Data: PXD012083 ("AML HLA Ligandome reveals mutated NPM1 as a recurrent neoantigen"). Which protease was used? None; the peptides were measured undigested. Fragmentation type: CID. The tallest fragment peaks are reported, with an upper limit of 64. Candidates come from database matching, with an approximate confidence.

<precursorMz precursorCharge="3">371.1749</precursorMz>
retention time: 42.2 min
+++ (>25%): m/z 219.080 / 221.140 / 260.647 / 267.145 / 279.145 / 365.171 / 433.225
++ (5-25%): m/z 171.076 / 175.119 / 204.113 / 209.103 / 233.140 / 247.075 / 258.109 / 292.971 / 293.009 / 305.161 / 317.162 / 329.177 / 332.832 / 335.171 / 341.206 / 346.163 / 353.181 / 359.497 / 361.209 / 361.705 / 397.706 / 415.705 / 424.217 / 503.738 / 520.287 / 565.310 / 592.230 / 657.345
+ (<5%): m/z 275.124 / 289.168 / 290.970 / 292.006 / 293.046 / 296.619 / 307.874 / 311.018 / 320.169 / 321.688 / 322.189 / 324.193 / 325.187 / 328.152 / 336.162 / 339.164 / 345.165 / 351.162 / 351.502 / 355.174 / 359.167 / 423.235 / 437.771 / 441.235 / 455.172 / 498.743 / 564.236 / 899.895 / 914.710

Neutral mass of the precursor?
1110.503 Da, found by subtracting 1.00728 from the m/z and multiplying the difference by 3.

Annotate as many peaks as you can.
175.119 → y(1)
209.103 → int(AH)
219.080 → a(2)
247.075 → b(2)
260.647 → y(4)^2
275.124 → int(HH)
296.619 → b(5)^2
305.161 → y(2)-NH3
320.169 → y(5)-H2O^2
322.189 → y(2)
329.177 → y(5)^2
332.832 → y(8)^3
346.163 → int(AHH)
365.171 → prec-H2O^3
397.706 → y(6)^2
423.235 → y(3)
424.217 → y(7)-H2O^2
433.225 → y(7)^2
455.172 → b(4)
498.743 → y(8)^2
520.287 → y(4)
564.236 → a(5)
592.230 → b(5)
657.345 → y(5)

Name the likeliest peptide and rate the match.
DMAHHPTFR
ID confidence: secure